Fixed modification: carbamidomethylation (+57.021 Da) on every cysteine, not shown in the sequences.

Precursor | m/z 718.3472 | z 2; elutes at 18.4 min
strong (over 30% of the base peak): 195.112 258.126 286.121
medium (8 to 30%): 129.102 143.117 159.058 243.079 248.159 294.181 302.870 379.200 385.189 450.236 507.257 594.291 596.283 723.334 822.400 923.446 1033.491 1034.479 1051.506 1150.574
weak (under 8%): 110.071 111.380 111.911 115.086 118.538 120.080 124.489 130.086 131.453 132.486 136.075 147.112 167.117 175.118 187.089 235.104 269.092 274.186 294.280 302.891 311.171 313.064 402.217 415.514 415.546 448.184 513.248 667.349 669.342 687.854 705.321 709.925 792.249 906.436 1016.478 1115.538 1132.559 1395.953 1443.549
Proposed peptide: [+26.0157]-VCVQTVESGAMTK, probability 0.85
Mods: an acetaldehyde adduct on the N-terminus; Precursor error: -3.4 ppm; Explained intensity: 62%; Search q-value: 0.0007; Source protein: Isocitrate dehydrogenase [NADP], mitochondrial (Idh2, P54071); Protein positions: 401-413; Taxon: Mus musculus; Measured neutral mass: 1434.680 Da
Peaks accounted for: y1-H2O (129.102) | y1-NH3 (130.086) | y1 (147.112) | y2 (248.159) | a2 (258.126) | b2 (286.121) | y3 (379.200) | b3 (385.189) | y4 (450.236) | y5 (507.257) | b4 (513.248) | y6 (594.291) | b5-H2O (596.283) | y7-H2O (705.321) | y7 (723.334) | y8 (822.400) | y9 (923.446) | y10-H2O (1033.491) | y10-NH3 (1034.479) | y10 (1051.506) | y11-H2O (1132.559) | y11 (1150.574)

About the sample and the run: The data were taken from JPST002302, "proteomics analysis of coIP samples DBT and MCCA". The analysed material came from Mus musculus. The peptides result from digestion with trypsin. Instrument used: Q Exactive. Fragmentation used: HCD.